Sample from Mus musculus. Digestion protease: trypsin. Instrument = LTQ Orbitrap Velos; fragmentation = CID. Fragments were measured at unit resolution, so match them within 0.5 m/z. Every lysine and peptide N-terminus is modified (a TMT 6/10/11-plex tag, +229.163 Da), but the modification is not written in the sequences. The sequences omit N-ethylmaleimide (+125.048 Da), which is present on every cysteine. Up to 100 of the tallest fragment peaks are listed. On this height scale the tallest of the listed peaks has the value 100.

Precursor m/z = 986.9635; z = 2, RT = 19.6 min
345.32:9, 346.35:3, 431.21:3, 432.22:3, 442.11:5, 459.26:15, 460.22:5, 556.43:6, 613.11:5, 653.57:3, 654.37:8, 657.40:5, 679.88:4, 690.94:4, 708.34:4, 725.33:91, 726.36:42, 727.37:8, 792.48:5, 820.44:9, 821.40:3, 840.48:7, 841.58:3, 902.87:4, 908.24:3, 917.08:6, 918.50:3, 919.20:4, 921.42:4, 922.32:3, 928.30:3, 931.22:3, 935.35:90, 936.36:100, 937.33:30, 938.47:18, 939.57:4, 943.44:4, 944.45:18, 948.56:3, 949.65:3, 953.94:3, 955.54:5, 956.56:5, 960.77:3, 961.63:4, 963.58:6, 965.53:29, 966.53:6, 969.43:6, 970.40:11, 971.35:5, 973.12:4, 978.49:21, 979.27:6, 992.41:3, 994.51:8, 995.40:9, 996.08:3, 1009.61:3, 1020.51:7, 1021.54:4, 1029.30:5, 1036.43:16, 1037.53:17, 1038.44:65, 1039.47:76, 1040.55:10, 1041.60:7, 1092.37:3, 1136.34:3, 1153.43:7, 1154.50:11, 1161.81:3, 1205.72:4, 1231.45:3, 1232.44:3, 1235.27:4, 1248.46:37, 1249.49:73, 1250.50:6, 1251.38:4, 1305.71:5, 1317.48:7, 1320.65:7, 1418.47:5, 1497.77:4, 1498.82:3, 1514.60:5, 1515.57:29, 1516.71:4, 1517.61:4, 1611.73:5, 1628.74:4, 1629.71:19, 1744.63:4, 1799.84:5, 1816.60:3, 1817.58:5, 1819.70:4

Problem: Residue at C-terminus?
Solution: Residue: arginine (R).

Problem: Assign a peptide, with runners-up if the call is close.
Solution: DNPTYDTPDAGTSFSR - 0.99

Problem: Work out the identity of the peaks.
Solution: 345.32 = b1, 431.21 = a2, 442.11 = b2-NH3, 459.26 = b2, 460.22 = b2 M+1, 556.43 = b3, 654.37 = y6, 657.40 = b4, 708.34 = y7-NH3, 725.33 = y7, 726.36 = y7 M+1, 792.48 = a5, 820.44 = b5, 821.40 = b5 M+1, 840.48 = y8, 841.58 = y8 M+1, 918.50 = b6-NH3, 935.35 = b6, 1020.51 = y10-H2O, 1036.43 = b7, 1038.44 = y10, 1153.43 = y11, 1231.45 = b9-NH3, 1232.44 = b9-NH3 M+1, 1248.46 = b9, 1514.60 = y14, 1611.73 = y15-NH3, 1628.74 = y15

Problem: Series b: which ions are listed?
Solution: b1, b2, b3, b4, b5, b6, b7 and b9.